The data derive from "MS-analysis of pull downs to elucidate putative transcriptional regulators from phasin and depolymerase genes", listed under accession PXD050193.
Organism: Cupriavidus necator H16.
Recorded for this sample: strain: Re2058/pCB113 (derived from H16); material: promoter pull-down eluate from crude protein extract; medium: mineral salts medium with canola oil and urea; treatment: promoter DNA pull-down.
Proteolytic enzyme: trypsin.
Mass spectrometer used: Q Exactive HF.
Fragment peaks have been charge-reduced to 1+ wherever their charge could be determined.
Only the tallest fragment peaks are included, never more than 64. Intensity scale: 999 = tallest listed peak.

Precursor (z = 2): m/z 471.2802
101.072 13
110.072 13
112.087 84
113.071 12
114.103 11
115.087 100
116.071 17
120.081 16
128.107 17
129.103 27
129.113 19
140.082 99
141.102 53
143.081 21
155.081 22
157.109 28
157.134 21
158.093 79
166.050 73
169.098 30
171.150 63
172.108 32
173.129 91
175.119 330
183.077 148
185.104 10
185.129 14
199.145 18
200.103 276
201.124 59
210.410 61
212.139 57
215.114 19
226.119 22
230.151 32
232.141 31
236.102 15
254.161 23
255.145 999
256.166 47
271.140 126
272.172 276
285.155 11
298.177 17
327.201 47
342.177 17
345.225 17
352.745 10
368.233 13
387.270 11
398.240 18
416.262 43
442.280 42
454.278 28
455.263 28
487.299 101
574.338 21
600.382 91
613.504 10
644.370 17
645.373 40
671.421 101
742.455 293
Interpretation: AQAALAAIGR (prob. 0.99)
Elemental formula: C40H72N14O12; Calculated mass: 940.5454 Da; Precursor mass error: +0.5 ppm; Explained intensity: 44%; Backbone bonds with an ion: 8 of 9; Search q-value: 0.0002; Measured neutral mass: 940.546 Da; Stretches of unproven order: A1-Q2
Peaks accounted for:
101.072 imm. Q
112.087 imm. R-NH3
129.113 imm. R
157.109 y1-H2O
158.093 y1-NH3
172.108 a2
175.119 y1
183.077 b2-NH3
200.103 b2
215.114 y2-NH3
232.141 y2
256.166 internal-AAL
271.140 b3
327.201 internal-AALA
342.177 b4
345.225 y3
416.262 y4
455.263 b5
487.299 y5
600.382 y6
671.421 y7
742.455 y8